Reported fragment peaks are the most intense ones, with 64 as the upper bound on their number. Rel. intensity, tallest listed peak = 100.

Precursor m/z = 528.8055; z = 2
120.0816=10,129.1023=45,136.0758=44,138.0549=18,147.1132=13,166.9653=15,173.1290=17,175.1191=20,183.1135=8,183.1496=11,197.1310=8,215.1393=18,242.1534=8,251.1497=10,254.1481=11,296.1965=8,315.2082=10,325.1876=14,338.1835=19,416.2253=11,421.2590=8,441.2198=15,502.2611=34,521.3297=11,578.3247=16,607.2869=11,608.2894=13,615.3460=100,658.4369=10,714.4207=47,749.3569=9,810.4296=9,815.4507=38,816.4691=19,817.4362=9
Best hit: AGLTVITPER
Match confidence: high, 99%
Alternatives: nothing close
Mass error: -1.0 ppm
Bond coverage: 5 of 9
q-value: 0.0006
Residues whose order the peaks leave open: A1-L3, T7-E9
Fragment ions:
ion	m/z
y1	175.1191
y4	502.2611
y5	615.3460
y6	714.4207
y7	815.4507
b3	242.1534
b4-18	325.1876

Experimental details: Organism: Mus musculus. The sample was digested using trypsin. Note that the data were acquired on Orbitrap Exploris 480 with HCD fragmentation.